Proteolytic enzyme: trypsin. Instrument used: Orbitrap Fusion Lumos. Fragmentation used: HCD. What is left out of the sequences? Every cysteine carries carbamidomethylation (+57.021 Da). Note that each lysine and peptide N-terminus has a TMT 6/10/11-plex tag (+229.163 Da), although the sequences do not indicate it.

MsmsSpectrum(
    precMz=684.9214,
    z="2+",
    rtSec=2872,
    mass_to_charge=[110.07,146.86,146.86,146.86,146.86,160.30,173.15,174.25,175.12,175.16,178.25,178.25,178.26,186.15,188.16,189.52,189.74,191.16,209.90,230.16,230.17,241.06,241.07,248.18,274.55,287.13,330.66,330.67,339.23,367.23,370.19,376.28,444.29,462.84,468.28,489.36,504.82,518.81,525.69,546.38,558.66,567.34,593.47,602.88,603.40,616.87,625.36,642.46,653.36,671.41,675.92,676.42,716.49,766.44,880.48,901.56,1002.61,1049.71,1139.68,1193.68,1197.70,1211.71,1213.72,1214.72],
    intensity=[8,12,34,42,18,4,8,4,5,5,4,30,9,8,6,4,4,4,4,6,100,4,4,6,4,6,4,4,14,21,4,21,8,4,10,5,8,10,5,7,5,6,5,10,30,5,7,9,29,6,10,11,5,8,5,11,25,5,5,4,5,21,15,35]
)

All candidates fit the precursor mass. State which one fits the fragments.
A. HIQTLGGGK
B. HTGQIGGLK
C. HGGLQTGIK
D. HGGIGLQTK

(B)

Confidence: 0.99
Fragment annotation: 376.28 = y1 +K, 489.36 = y2 +L, 546.38 = y3 +G, 603.40 = y4 +G, 716.49 = y5 +I, 901.56 = y7 +GQ, 1002.61 = y8 +T, 367.23 = b1 +H, 468.28 = b2 +T, 653.36 = b4 +GQ, 766.44 = b5 +I, 880.48 = b7 +GG, 339.23 = a1, 625.36 = a4, 675.92 = precursor-H2O++, 287.13 = int. TGQ, 110.07 = imm(H), 230.17 = intact tag, 676.42 = precursor-H2O++ isotope